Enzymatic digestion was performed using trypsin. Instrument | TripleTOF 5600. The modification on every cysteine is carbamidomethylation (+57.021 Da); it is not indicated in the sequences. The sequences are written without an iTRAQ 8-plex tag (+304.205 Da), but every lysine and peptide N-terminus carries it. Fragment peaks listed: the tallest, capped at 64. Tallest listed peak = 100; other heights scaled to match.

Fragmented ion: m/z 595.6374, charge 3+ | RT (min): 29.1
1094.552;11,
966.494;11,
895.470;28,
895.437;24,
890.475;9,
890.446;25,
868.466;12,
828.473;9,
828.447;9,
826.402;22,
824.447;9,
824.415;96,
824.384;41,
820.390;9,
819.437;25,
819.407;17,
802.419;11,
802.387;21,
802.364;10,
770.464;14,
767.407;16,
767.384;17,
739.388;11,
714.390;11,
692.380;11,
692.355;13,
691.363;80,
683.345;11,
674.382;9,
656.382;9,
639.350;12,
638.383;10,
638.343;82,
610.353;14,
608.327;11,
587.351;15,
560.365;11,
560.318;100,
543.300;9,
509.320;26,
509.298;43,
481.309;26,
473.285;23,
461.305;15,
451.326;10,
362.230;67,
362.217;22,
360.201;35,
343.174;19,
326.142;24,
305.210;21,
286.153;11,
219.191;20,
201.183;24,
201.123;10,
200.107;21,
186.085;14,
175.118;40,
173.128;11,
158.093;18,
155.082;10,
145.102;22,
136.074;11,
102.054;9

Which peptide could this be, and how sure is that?
GFEEGAAQMSLGQR - 0.99

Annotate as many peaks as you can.
y5 at 560.318, b5 at 824.415, b3 at 638.343, y6 at 691.363, b1 at 362.230, b2 at 509.298, y1 at 175.118, y3 at 360.201, a2 at 481.309, y8 at 890.446, b6 at 895.437, y4 at 473.285, y7-NH3 at 802.387, intact tag at 305.210, y3-NH3 at 343.174, y1-NH3 at 158.093, y7 at 819.407, b4 at 767.384, a3 at 610.353, internal-GQ at 186.085, b3 M+1 at 639.350, b7 at 966.494, internal-SL-CO at 173.128, y2-NH3 at 286.153, a4 at 739.388, b8 at 1094.552, internal-SL at 201.123, Imm-E at 102.054

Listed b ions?
b1, b2, b3, b4, b5, b6, b7 and b8.

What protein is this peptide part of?
peptidylprolyl isomerase (FKBP1B, A0ABI7WZE7), residues 59 to 72.

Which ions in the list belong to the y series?
y1, y3, y4, y5, y6, y7 and y8.

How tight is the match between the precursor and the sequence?
That is an error of +4.1 ppm, since the calculated m/z is 595.6349.